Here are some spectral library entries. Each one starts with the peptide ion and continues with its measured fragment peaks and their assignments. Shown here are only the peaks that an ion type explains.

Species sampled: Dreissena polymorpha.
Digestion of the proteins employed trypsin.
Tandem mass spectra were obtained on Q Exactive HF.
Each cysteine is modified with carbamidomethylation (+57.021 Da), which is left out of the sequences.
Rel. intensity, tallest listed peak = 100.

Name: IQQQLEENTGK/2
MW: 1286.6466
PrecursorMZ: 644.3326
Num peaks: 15
101.072 16 Q immonium
129.102 100 y(1)-H2O
147.112 19 y(1)
225.123 34 b(2)-NH3
242.149 75 b(2)
257.125 10 int(QQ)
305.181 11 y(3)
419.226 15 y(4)
514.755 11 y(9)-H2O^2+
548.268 19 y(5)
578.782 17 y(10)-H2O^2+
677.308 47 y(6)
790.393 48 y(7)
901.426 17 y(8)-NH3
1029.484 36 y(9)-NH3
How sure: confident

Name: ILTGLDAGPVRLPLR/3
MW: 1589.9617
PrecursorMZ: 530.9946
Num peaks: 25
112.087 4 R-NH3 immonium
143.118 5 int(GL-CO)
158.093 6 y(1)-NH3
159.077 6 int(TG)
171.113 6 int(GL)
175.119 50 y(1)
197.129 4 int(PV)
199.181 59 a(2)
215.139 6 int(LT)
227.176 20 b(2)
286.141 5 int(GLD)
385.253 5 y(3)
387.189 4 int(TGLD)
454.296 5 y(8)^2+
489.813 87 y(9)^2+
498.335 4 b(5)
547.327 11 b(11)^2+
603.870 3 b(12)^2+
632.381 33 y(12)^2+
682.904 100 y(13)^2+
730.448 6 y(14)-H2O^2+
739.444 12 y(14)^2+
833.541 6 y(7)-NH3
890.554 14 y(8)-NH3
961.589 6 y(9)-NH3
How sure: confident

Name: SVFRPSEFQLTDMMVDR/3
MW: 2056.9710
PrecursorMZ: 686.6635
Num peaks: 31
158.093 7 y(1)-NH3
159.113 78 a(2)
175.119 76 y(1)
187.108 22 b(2)
217.082 10 int(SE)
247.074 8 int(DM)
273.119 10 y(2)-NH3
276.133 11 int(FQ)
290.145 11 y(2)
304.176 8 int(FR)
314.135 8 int(PSE)
348.121 8 int(TDM)
372.187 7 y(3)-NH3
389.214 22 y(3)
475.742 9 b(8)^2+
490.278 23 b(4)
520.254 38 y(4)
539.768 8 b(9)^2+
651.295 86 y(5)
766.322 65 y(6)
775.408 23 a(7)
803.404 100 b(7)
867.369 100 y(7)
922.481 21 a(8)
936.437 16 y(15)^2+
950.473 41 b(8)
962.440 11 y(8)-H2O
980.453 52 y(8)
1050.537 31 a(9)
1078.531 68 b(9)
1091.492 7 y(9)-NH3
How sure: confident

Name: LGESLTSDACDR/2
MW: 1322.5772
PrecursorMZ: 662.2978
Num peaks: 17
102.055 23 E immonium
143.118 8 a(2)
158.093 6 y(1)-NH3
171.113 35 b(2)
175.119 49 y(1)
256.093 7 int(GES-H2O)
274.103 20 int(GES)
300.156 8 b(3)
369.173 7 b(4)-H2O
387.191 8 b(4)
521.213 39 y(4)
636.237 23 y(5)
723.275 49 y(6)
824.321 100 y(7)
937.401 22 y(8)
1024.435 37 y(9)
1210.488 17 y(11)
How sure: confident

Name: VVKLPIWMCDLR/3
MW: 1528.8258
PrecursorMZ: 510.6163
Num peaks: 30
133.042 2 C(cam) immonium
158.092 8 y(1)-NH3
159.092 71 W immonium
171.149 26 a(2)
175.119 25 y(1)
183.149 16 int(LP-CO)
199.143 7 b(2)
211.144 14 int(LP)
228.172 6 int(VK)
242.185 2 int(KL)
271.175 4 y(2)-NH3
276.066 3 int(CD)
288.203 100 y(2)
327.238 3 b(3)
339.240 7 int(KLP)
341.254 3 int(VKL)
389.148 3 int(CDL)
397.221 8 int(PIW)
403.230 11 y(3)
407.108 4 int(MCD)
422.313 9 b(4)-H2O
432.179 3 y(6)-NH3^2+
440.322 17 b(4)
537.375 8 b(5)
546.235 2 y(4)-NH3
563.261 39 y(4)
650.453 8 b(6)
694.300 50 y(5)
880.383 37 y(6)
1090.519 17 y(8)
How sure: confident

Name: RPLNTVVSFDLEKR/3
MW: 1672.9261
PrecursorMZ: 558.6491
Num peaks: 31
120.081 73 F immonium
158.092 7 y(1)-NH3
173.129 25 int(TV-CO)
175.119 53 y(1)
187.107 5 int(VS)
201.124 8 int(TV)
207.113 22 int(SF-CO)
216.098 6 int(NT)
235.108 6 int(SF)
273.173 6 y(4)^2+
282.665 6 b(5)-H2O^2+
291.672 16 b(5)^2+
303.213 37 y(2)
350.133 6 int(SFD)
432.258 7 y(3)
447.735 8 y(7)^2+
481.290 23 b(4)
528.316 5 y(4)-NH3
545.339 41 y(4)
554.340 20 a(5)
564.323 22 b(5)-H2O
582.335 100 b(5)
653.408 31 a(6)
660.369 43 y(5)
681.401 60 b(6)
780.473 21 b(7)
807.435 32 y(6)
867.491 7 b(8)
877.443 6 y(7)-NH3
894.468 97 y(7)
993.536 55 y(8)
How sure: confident